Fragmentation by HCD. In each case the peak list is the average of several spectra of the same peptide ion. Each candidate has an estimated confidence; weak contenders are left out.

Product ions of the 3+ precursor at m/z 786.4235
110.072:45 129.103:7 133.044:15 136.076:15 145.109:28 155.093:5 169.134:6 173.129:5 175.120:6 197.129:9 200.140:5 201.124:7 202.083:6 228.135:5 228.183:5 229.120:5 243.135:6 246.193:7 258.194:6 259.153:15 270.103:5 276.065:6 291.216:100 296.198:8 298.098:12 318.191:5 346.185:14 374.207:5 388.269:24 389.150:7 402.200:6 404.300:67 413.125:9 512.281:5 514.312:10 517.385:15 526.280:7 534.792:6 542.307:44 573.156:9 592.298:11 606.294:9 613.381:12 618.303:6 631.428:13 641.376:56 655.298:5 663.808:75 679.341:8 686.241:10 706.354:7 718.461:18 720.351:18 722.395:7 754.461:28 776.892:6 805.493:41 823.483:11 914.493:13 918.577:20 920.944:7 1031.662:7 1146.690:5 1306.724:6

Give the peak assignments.
- y1, 291.216
- b10(2+), 663.808
- y2, 404.300
- b5, 641.376
- imm. H, 110.072
- b4, 542.307
- y6, 805.493
- b6, 754.461
- cleaved tag, 145.109
- y7, 918.577
- b11(2+), 720.351
- y5, 718.461
- b1, 259.153
- imm. C(cam), 133.044
- y3, 517.385
- b2, 346.185
- b7, 914.493
- y4, 631.428
- internal C[Carbamidomethyl]H, 298.098
- a5, 613.381
- a4, 514.312
- internal C[Carbamidomethyl]HC[Carbamidomethyl]D, 573.156
- internal HC[Carbamidomethyl]D, 413.125
- internal PV, 197.129
- b9(2+), 606.294
- internal PVV, 296.198
- internal LS, 201.124
- y11(2+), 722.395
- y8, 1031.662
- b8(2+), 526.280
- b15(2+), 920.944
- internal C[Carbamidomethyl]DL, 389.150
- internal C[Carbamidomethyl]D, 276.065
- b12(2+), 776.892
- internal LSSN, 402.200
- y10, 1306.724
- internal SN, 202.083
- internal PV-CO, 169.134
- internal NI-CO, 200.140
- internal LS-CO, 173.129
- y9, 1146.690
- internal C[Carbamidomethyl]H-CO, 270.103
- b10-NH3(2+), 655.298
- internal NI, 228.135
- internal DL, 229.120
- a2, 318.191

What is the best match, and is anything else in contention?
#1 [iTRAQ4plex]-NSPVVLC[Carbamidomethyl]HC[Carbamidomethyl]DLLSSNIIK[iTRAQ4plex]	99%